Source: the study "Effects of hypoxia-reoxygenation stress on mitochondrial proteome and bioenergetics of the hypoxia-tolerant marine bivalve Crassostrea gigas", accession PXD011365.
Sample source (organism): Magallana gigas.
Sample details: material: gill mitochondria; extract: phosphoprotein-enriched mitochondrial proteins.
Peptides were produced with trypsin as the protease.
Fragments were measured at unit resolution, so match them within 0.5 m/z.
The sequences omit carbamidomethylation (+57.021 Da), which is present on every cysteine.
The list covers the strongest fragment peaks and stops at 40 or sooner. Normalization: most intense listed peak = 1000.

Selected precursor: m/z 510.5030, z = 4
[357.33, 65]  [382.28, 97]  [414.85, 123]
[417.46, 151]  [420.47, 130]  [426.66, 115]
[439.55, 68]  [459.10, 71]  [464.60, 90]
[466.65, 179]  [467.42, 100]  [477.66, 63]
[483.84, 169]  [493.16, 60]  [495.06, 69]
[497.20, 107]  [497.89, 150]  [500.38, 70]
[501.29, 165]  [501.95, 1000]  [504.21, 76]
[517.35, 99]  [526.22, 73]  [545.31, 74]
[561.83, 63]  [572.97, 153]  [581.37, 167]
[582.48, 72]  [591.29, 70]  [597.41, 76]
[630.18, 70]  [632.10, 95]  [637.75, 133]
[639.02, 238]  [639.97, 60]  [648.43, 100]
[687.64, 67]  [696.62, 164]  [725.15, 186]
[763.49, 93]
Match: KLDFSGDDQTVHVAGGQHK [0.99]
Modified residues: none
Formula: C87H135N27O30
Explained intensity: 27%
Cleavages seen: 8 of 18
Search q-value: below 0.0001
Measured neutral mass: 2037.983 Da
Marked peaks:
[357.33, 65](b3)  [382.28, 97](unassigned)  [414.85, 123](unassigned)
[417.46, 151](y8++)  [420.47, 130](unassigned)  [426.66, 115](unassigned)
[439.55, 68](unassigned)  [459.10, 71](unassigned)  [464.60, 90](unassigned)
[466.65, 179](unassigned)  [467.42, 100](unassigned)  [477.66, 63](unassigned)
[483.84, 169](unassigned)  [493.16, 60](unassigned)  [495.06, 69](unassigned)
[497.20, 107](unassigned)  [497.89, 150](unassigned)  [500.38, 70](unassigned)
[501.29, 165](unassigned)  [501.95, 1000](unassigned)  [504.21, 76](unassigned)
[517.35, 99](y10++)  [526.22, 73](unassigned)  [545.31, 74](unassigned)
[561.83, 63](unassigned)  [572.97, 153](unassigned)  [581.37, 167](y11++)
[582.48, 72](unassigned)  [591.29, 70](b5)  [597.41, 76](y6)
[630.18, 70](unassigned)  [632.10, 95](unassigned)  [637.75, 133](unassigned)
[639.02, 238](y12++)  [639.97, 60](unassigned)  [648.43, 100](b6)
[687.64, 67](unassigned)  [696.62, 164](y13++)  [725.15, 186](y14++)
[763.49, 93](b7)